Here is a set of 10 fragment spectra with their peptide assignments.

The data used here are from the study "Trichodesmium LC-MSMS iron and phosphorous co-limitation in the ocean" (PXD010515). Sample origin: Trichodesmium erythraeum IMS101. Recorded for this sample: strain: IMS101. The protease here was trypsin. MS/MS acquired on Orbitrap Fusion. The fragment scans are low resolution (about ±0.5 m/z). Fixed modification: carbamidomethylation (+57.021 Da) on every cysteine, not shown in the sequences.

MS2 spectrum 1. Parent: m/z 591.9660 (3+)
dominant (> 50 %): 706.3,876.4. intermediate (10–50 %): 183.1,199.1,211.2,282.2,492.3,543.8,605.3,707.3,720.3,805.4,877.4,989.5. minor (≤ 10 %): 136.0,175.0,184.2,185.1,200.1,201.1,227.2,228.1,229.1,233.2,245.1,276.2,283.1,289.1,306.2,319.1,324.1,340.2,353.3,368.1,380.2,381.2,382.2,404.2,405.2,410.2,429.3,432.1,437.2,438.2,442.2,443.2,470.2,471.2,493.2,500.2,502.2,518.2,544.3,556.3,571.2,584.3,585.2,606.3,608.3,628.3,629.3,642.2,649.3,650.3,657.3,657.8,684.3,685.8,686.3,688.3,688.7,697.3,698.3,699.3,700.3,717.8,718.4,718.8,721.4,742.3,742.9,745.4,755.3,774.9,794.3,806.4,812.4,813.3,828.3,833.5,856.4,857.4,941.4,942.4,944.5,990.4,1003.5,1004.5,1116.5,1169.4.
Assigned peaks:
y1 +R 175.0
y2 +M 306.2
y3 +V 405.2
y4 +S 492.3
y5 +L 605.3
y6 +D 720.3
y7 +L 833.5
b4 437.2
b5 +F 584.3
b6 +I 697.3
b7 +D 812.4
b8 +E 941.4
b8++ 471.2
y2-NH3 289.1
b3-H2O 282.2
b7-H2O 794.3
y4 isotope 493.2
y5 isotope 606.3
y6 isotope 721.4
b7 isotope 813.3
b8 isotope 942.4
Sequence: IADHFIDELDLSVMR
Certainty: secure
PTMs: none | Elemental formula: C78H124N20O25S | Precursor error: -0.3 ppm | Observed mass: 1772.876 Da

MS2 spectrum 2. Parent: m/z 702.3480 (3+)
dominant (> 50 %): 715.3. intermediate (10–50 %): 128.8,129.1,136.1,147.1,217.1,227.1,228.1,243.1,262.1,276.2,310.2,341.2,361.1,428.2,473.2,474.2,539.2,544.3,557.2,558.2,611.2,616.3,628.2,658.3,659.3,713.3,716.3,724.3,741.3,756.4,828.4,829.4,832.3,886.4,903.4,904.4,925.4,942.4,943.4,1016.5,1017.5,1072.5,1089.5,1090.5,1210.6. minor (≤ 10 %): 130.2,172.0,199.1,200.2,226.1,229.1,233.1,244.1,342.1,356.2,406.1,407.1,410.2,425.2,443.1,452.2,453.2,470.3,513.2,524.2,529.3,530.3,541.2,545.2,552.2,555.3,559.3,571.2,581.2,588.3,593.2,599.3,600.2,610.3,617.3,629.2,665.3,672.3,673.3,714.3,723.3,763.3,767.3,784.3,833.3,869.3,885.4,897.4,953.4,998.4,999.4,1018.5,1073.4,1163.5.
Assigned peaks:
y1 +K 147.1
y2 +Y 310.2
y3 +Y 473.2
y4 +A 544.3
y5 +N 658.3
y6 +G 715.3
y7 +L 828.4
y8 +N 942.4
y9 +F 1089.5
b2 +FK 276.2
b5 +PEN 616.3
b7 +SE 832.3
b8 +A 903.4
b8++ 452.2
b9 +L 1016.5
b10 +F 1163.5
b13++ +NLG 724.3
y8-NH3 925.4
y9-NH3 1072.5
b3-NH3 356.2
b5-NH3 599.3
b8-H2O 885.4
b8-NH3 886.4
b9-H2O 998.4
b9-NH3 999.4
a5 588.3
imm. Y 136.1
y3 isotope 474.2
b5 isotope 617.3
y6 isotope 716.3
b7 isotope 833.3
b8 isotope 904.4
y8 isotope 943.4
b9 isotope 1017.5
y9-NH3 isotope 1073.4
y9 isotope 1090.5
Sequence: FKPENSEALFNLGNAYYK
Certainty: secure
PTMs: none | Elemental formula: C98H141N23O29 | Precursor error: -2.1 ppm | Observed mass: 2104.022 Da

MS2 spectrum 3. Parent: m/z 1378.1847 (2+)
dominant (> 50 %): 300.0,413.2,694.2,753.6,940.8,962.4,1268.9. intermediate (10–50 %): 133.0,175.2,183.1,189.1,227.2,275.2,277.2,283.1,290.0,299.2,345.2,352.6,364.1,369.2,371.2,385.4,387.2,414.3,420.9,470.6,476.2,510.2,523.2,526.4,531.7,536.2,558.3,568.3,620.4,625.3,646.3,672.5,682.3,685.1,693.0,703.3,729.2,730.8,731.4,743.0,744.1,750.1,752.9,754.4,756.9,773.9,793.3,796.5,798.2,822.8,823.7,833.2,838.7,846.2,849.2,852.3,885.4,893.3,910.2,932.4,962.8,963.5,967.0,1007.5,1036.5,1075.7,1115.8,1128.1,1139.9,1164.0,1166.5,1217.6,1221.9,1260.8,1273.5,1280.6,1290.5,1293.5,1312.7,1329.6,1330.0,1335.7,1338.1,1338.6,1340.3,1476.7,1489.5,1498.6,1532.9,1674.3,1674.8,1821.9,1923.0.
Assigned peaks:
y1 +R 175.2
y8 962.4
b3 +NGQ 300.0
b4 +I 413.2
b6 +VI 625.3
b7 +G 682.3
b3-NH3 283.1
b4 isotope 414.3
Sequence: NGQIVIGATYTETM[Oxidation]GLKPGDEFEIR
Certainty: probable
PTMs: oxidation on M14 | Elemental formula: C120H191N31O41S | Precursor error: +0.5 ppm | Observed mass: 2754.355 Da

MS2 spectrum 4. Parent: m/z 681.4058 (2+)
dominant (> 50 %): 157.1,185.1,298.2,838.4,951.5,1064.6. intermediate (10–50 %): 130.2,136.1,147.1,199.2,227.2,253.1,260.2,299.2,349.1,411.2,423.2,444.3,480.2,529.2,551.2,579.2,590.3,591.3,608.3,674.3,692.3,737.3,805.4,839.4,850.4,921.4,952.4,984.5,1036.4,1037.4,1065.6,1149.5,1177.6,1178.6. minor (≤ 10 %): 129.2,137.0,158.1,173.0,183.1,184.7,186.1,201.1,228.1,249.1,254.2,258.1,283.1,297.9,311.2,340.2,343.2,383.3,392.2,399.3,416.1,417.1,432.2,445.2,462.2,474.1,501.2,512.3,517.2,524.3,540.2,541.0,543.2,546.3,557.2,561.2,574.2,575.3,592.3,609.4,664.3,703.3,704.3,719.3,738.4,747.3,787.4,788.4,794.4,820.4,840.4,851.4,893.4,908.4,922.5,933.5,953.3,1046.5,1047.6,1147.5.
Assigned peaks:
y1 +K 147.1
y2 +I 260.2
y3 +Y 423.2
y4 +G 480.2
y5 +Q 608.3
y6 +E 737.3
y7 +T 838.4
y8 +L 951.5
y9 +L 1064.6
y10 +I 1177.6
b2 +AI 185.1
b3 +I 298.2
b4 +L 411.2
b5 +L 524.3
y1-H2O 129.2
y4-H2O 462.2
y5-H2O 590.3
y5-NH3 591.3
y6-H2O 719.3
y7-H2O 820.4
y8-H2O 933.5
y9-H2O 1046.5
y9-NH3 1047.6
a2 157.1
a4 383.3
imm. Y 136.1
y5-NH3 isotope 592.3
y5 isotope 609.4
y6 isotope 738.4
y7 isotope 839.4
y8 isotope 952.4
y9 isotope 1065.6
y10 isotope 1178.6
Sequence: AIILLTEQGYIK
Certainty: secure
PTMs: none | Elemental formula: C64H108N14O18 | Precursor error: +0.3 ppm | Observed mass: 1360.797 Da

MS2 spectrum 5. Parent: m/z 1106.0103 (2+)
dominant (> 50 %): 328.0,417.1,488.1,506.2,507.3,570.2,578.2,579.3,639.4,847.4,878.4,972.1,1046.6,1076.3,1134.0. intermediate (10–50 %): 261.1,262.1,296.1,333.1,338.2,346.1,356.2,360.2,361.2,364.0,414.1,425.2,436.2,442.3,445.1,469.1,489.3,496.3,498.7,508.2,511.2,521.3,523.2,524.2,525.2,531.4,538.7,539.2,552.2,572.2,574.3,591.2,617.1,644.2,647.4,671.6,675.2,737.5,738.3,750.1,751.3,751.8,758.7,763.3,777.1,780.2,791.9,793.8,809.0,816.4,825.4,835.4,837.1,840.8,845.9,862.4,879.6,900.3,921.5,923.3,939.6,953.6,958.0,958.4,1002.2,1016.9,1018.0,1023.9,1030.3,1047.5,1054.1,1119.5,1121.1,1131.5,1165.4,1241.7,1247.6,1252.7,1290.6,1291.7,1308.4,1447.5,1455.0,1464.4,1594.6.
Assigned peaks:
y3 +NVK 360.2
y4 +F 507.3
y5 +A 578.2
y9 1046.6
y11 +DE 1290.6
b3 +ESM[Oxidation] 364.0
b5 +AA 506.2
b9 921.5
b11 +DE 1165.4
b3-H2O 346.1
b4-H2O 417.1
b8-H2O 816.4
y4 isotope 508.2
y9 isotope 1047.5
y11 isotope 1291.7
Sequence: ESM[Oxidation]AAQISSDEPEEIAFNVK
Certainty: probable
PTMs: oxidation on M3 | Elemental formula: C93H147N23O37S | Precursor error: +0.5 ppm | Observed mass: 2210.006 Da

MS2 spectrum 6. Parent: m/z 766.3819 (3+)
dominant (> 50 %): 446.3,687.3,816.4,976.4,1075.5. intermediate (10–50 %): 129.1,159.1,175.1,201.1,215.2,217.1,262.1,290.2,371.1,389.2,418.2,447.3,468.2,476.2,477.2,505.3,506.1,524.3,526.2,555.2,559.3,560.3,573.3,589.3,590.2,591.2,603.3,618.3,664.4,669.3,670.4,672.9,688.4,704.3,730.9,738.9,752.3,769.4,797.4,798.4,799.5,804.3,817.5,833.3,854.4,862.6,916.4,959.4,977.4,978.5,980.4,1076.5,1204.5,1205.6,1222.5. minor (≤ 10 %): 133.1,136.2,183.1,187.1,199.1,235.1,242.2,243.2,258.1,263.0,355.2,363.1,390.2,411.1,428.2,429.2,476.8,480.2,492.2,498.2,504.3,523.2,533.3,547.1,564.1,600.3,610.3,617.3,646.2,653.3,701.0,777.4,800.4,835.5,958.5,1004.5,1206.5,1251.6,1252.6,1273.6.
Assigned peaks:
y1 +R 175.1
y3 +TL 389.2
y4 +G 446.3
y5 +L 559.3
y6 +Q 687.3
y7 +E 816.4
y8 +C 976.4
y10 +EV 1204.5
y14++ 854.4
b2 +M[Oxidation]N 262.1
b3 +T 363.1
b5 +NL 590.2
b7 +KD 833.3
b8 +F 980.4
b10 +LE 1222.5
y6-H2O 669.3
y6-NH3 670.4
y7-H2O 798.4
y8-H2O 958.5
y9 or y18++ 1075.5
y4 isotope 447.3
y5 isotope 560.3
b5 isotope 591.2
y6 isotope 688.4
y7 isotope 817.5
y8 isotope 977.4
y10 isotope 1205.6
Sequence: M[Oxidation]NTNLKDFLEVCEQLGTLR
Certainty: secure
PTMs: oxidation on M1 | Elemental formula: C97H161N27O33S2 | Precursor error: +2.1 ppm | Observed mass: 2296.124 Da

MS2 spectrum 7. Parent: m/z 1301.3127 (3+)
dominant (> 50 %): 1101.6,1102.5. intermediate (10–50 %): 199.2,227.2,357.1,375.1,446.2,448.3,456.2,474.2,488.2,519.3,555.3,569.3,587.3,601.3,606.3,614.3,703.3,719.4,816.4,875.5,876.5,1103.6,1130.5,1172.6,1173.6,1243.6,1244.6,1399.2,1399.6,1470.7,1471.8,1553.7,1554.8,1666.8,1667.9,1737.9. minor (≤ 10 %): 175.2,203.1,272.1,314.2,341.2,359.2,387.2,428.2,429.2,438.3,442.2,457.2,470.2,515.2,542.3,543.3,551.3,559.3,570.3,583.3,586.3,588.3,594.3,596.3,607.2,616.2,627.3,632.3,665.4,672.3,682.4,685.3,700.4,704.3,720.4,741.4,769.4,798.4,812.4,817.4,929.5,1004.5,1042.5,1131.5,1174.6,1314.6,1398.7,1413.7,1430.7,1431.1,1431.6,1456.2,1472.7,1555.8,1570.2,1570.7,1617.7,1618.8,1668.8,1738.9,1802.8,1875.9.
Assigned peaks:
y1 +R 175.2
y4 +AAM 448.3
y5 +A 519.3
y6 +S 606.3
y7 +I 719.4
y9 +GV 875.5
y9++ 438.3
y10 +E 1004.5
y11 +P 1101.6
y11++ 551.3
y12 +A 1172.6
y13 +A 1243.6
y15 +IG 1413.7
y16 +G 1470.7
y29++ 1431.1
b2 +LI 227.2
b3 +S 314.2
b4 +D 429.2
b6 +GD 601.3
b7 +V 700.4
b10 +SAA 929.5
b11 +I 1042.5
y3-H2O 359.2
b6-H2O 583.3
b7-H2O 682.4
b8-H2O 769.4
a2 199.2
a7 672.3
y6 isotope 607.2
y7 isotope 720.4
y9 isotope 876.5
y11 isotope 1102.5
y12 isotope 1173.6
y13 isotope 1244.6
y16 isotope 1471.8
Sequence: LISDGDVSAAISCAFAGTNIHALM[Oxidation]GIGAAPEGVISAAAMR
Certainty: secure
PTMs: oxidation on M24 | Elemental formula: C166H273N47O55S3 | Precursor error: -0.2 ppm | Observed mass: 3900.916 Da

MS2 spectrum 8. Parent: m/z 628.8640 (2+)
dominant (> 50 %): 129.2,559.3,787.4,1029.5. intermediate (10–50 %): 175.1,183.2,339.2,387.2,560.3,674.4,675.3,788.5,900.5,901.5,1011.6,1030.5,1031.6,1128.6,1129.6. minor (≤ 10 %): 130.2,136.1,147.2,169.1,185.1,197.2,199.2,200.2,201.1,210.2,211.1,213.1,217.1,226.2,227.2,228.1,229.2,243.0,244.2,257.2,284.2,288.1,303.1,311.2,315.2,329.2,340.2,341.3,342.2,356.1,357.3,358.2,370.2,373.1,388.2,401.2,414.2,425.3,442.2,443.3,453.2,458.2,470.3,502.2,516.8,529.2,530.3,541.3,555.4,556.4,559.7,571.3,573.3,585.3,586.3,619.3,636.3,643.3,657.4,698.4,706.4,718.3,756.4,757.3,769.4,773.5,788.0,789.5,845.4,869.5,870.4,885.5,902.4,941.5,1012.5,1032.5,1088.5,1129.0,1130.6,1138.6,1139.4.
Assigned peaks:
y1 +R 175.1
y3 +IV 387.2
y4 +D 502.2
y5 +G 559.3
y6 +D 674.4
y7 +L 787.4
y8 +I 900.5
y9 +E 1029.5
y10 +V 1128.6
b2 +KV 228.1
b3 +E 357.3
b4 +I 470.3
b6 +LD 698.4
b8 +GD 870.4
y2-NH3 257.2
y5-H2O 541.3
y6-NH3 657.4
y7-H2O 769.4
y9-H2O 1011.6
b2-H2O 210.2
b2-NH3 211.1
b3-H2O 339.2
b4-NH3 453.2
a2 200.2
a3 329.2
a4 442.2
a5 555.4
y3 isotope 388.2
y6 isotope 675.3
y8 isotope 901.5
y9 isotope 1030.5
Sequence: KVEILDGDIVR
Certainty: secure
PTMs: none | Elemental formula: C55H97N15O18 | Precursor error: -0.1 ppm | Observed mass: 1255.713 Da

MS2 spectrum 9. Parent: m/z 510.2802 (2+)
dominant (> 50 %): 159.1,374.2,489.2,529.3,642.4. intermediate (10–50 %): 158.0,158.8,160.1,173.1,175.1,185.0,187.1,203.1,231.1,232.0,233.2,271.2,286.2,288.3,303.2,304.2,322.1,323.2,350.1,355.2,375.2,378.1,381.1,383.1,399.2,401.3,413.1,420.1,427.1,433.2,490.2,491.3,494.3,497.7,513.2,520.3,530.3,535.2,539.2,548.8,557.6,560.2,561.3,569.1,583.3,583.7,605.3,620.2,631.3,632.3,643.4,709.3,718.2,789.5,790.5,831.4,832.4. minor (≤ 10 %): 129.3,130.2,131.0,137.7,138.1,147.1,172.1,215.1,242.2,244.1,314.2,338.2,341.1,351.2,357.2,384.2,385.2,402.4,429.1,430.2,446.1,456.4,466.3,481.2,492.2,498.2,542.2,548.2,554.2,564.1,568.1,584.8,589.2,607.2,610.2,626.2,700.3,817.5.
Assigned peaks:
y1 +R 175.1
y2 +I 288.3
y3 +L 401.3
y4 +Q 529.3
y5 +L 642.4
y6 +F 789.5
b2 +DD 231.1
b3 +F 378.1
y2-NH3 271.2
a2 203.1
a3 350.1
y3 isotope 402.4
y4 isotope 530.3
y6 isotope 790.5
Sequence: DDFLQLIR
Certainty: secure
PTMs: none | Elemental formula: C46H74N12O14 | Precursor error: +1.1 ppm | Observed mass: 1018.546 Da

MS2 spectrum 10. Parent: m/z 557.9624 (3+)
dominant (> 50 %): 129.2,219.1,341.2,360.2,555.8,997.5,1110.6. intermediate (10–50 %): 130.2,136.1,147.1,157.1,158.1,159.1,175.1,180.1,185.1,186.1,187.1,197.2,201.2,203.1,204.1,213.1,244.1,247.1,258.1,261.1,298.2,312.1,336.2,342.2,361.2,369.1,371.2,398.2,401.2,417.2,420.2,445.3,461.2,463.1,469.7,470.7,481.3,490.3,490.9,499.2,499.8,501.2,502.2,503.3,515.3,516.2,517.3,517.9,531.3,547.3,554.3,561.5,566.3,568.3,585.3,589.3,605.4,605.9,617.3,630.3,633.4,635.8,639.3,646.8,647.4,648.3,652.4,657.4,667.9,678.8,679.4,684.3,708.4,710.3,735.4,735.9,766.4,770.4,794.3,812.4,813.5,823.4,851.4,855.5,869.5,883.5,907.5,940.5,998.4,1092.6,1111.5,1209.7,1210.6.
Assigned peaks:
y1 +K 147.1
y3 +HG 341.2
y5 +KV 568.3
y7 +ED 812.4
y8 +A 883.5
y9 +G 940.5
y10 +G 997.5
y10++ 499.2
y11 +I 1110.6
y11++ 555.8
y12 +V 1209.7
y12++ 605.4
y13++ +M[Oxidation] 678.8
y14++ +I 735.9
b2 +TT 203.1
b4 +IM[Oxidation] 463.1
b12++ 617.3
y1-H2O 129.2
b2-H2O 185.1
b3-H2O 298.2
a2 175.1
a6 647.4
b6-H2O or b13-H2O++ 657.4
y7 isotope 813.5
y10 isotope 998.4
y11 isotope 1111.5
y12 isotope 1210.6
Sequence: TTIM[Oxidation]VIGGAEDKVHGK
Certainty: secure
PTMs: oxidation on M4 | Elemental formula: C71H122N20O24S | Precursor error: -0.5 ppm | Observed mass: 1670.865 Da